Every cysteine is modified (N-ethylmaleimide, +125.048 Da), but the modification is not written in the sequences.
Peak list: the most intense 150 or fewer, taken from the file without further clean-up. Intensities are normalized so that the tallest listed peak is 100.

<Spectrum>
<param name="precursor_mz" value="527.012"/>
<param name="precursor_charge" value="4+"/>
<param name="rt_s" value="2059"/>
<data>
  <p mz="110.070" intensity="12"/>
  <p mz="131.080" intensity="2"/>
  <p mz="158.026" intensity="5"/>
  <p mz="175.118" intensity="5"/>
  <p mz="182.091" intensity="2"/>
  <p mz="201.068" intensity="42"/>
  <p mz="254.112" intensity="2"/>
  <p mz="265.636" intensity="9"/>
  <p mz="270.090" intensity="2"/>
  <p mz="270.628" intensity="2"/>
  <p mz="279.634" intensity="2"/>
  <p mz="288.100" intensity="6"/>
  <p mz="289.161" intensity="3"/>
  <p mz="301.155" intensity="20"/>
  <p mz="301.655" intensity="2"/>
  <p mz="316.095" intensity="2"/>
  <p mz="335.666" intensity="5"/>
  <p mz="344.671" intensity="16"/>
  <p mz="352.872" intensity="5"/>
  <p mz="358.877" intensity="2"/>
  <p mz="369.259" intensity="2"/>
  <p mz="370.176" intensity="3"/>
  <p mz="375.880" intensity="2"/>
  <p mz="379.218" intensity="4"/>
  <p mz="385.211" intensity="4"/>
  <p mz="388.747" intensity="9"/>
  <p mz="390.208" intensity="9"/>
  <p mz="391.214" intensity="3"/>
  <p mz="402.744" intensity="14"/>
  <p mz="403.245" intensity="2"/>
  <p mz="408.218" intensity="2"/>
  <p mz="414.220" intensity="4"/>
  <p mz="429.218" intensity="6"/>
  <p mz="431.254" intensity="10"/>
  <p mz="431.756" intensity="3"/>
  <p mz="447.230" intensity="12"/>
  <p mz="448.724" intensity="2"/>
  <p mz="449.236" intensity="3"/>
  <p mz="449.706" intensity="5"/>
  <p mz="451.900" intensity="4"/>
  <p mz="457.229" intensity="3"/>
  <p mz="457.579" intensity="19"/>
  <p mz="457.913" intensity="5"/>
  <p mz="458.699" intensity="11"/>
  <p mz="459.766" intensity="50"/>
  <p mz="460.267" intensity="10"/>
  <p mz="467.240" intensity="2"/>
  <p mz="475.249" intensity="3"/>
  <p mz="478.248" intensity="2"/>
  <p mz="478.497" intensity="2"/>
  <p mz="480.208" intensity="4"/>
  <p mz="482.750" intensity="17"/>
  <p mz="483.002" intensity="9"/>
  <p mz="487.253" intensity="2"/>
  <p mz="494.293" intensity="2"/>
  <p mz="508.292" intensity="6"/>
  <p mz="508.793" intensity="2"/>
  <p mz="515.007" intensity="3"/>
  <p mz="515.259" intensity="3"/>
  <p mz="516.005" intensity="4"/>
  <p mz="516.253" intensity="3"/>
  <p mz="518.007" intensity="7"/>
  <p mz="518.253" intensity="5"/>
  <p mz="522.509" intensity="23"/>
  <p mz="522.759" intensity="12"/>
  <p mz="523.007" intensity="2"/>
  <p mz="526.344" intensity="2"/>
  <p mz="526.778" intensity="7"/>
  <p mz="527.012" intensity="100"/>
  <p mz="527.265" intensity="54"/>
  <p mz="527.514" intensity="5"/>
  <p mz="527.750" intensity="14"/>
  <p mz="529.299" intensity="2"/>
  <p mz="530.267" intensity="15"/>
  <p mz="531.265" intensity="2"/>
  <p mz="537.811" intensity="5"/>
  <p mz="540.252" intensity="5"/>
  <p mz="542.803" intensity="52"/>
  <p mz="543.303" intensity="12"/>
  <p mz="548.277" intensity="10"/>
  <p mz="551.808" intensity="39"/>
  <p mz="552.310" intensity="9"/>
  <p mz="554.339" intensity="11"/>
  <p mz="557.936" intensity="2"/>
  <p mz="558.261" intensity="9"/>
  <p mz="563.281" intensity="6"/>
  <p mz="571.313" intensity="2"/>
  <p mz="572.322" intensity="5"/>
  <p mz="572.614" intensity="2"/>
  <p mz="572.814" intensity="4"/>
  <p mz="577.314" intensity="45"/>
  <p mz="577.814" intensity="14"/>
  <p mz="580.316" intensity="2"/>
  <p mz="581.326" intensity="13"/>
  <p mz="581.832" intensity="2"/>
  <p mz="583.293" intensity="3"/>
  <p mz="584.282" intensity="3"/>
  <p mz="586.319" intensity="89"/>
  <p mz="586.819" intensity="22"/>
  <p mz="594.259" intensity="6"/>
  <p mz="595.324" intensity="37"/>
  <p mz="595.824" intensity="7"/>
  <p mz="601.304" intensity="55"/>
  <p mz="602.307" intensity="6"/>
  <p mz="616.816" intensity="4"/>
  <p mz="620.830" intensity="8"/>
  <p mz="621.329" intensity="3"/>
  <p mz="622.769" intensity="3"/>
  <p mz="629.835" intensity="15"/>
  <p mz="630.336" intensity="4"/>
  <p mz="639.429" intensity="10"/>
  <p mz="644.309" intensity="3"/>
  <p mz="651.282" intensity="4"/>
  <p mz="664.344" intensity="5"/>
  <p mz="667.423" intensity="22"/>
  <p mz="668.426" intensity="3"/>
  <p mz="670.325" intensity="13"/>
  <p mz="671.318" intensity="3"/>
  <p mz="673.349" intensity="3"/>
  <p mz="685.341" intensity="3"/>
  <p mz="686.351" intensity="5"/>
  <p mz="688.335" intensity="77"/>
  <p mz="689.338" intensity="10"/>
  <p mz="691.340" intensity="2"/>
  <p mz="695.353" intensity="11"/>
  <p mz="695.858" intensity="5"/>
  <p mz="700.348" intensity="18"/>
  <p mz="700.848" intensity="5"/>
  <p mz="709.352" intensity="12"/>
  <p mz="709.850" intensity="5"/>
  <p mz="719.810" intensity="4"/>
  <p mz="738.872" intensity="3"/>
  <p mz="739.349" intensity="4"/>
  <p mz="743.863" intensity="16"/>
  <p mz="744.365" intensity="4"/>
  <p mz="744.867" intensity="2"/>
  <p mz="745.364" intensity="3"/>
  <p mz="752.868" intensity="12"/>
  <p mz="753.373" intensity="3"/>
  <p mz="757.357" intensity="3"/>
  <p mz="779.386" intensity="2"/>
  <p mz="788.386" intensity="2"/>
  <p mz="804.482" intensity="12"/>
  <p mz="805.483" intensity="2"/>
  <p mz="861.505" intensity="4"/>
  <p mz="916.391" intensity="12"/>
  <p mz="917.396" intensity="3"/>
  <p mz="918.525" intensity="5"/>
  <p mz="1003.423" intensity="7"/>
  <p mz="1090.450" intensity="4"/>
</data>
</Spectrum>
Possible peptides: {"RVLGQLHGGPSSCSAT[-18.0106]GTNR": 0.90}
Formula: C86H141N31O29S | Calculated monoisotopic mass: 2104.0232 Da | Matched intensity: 71% | Cleavages seen: 16 of 19 | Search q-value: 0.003 | Protein match: Protease 1 (P15636) | Protein's organism: Achromobacter lyticus | Measured neutral mass: 2104.019 Da
Ion assignments: 110.07 = H immonium; 175.12 = y(1); 265.64 = y(5)++; 288.10 = int. SC-CO; 289.16 = y(2); 301.16 = y(6)++; 301.66 = y(6)++ M+1; 316.10 = int. SC; 335.67 = y(7)-H2O++; 344.67 = y(7)++; 369.26 = b(3); 390.21 = y(3); 391.21 = y(3) M+1; 402.74 = b(7)++; 403.25 = b(7)++ M+1; 429.22 = y(4)-H2O; 431.25 = b(8)++; 431.76 = b(8)++ M+1; 447.23 = y(4); 458.70 = y(8)++; 459.77 = b(9)++; 460.27 = b(9)++ M+1; 480.21 = y(14)+++; 508.29 = b(10)++; 508.79 = b(10)++ M+1; 522.51 = prec-H2O++++; 522.76 = prec-NH3++++; 523.01 = prec-NH3++++ M+1; 526.34 = a(5); 527.01 = prec++++; 527.27 = prec++++ M+1; 527.51 = prec++++ M+2; 530.27 = y(5); 542.80 = b(11)-H2O++; 543.30 = b(11)-H2O++ M+1; 551.81 = b(11)++; 552.31 = b(11)++ M+1; 554.34 = b(5); 572.61 = b(17)+++; 583.29 = y(6)-H2O; 584.28 = y(6)-NH3; 586.32 = b(12)-H2O++; 586.82 = b(12)-H2O++ M+1; 594.26 = y(11)++; 595.32 = b(12)++; 595.82 = b(12)++ M+1; 601.30 = y(6); 602.31 = y(6) M+1; 622.77 = y(12)++; 639.43 = a(6); 644.31 = b(19)+++; 651.28 = y(13)++; 667.42 = b(6); 668.43 = b(6) M+1; 670.33 = y(7)-H2O; 688.34 = y(7); 689.34 = y(7) M+1; 700.35 = b(13)-H2O++; 700.85 = b(13)-H2O++ M+1; 709.35 = b(13)++; 709.85 = b(13)++ M+1; 719.81 = y(14)++; 743.86 = b(14)-H2O++; 744.37 = b(14)-H2O++ M+1; 744.87 = b(14)-H2O++ M+2; 745.36 = b(14)-H2O++ M+3; 752.87 = b(14)++; 753.37 = b(14)++ M+1; 779.39 = b(15)-H2O++; 788.39 = b(15)++; 804.48 = b(7); 805.48 = b(7) M+1; 861.51 = b(8); 916.39 = y(8); 917.40 = y(8) M+1; 918.53 = b(9); 1003.42 = y(9); 1090.45 = y(10)

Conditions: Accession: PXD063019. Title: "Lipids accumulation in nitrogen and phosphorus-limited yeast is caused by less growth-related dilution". The study covers Yarrowia lipolytica and Rhodotorula toruloides. Recorded for this sample: strain: IFO0880; material: cells; method: label-free data-dependent acquisition, Orbitrap Fusion Lumos. Proteins were cut into peptides with trypsin. The spectra were recorded with HCD fragmentation.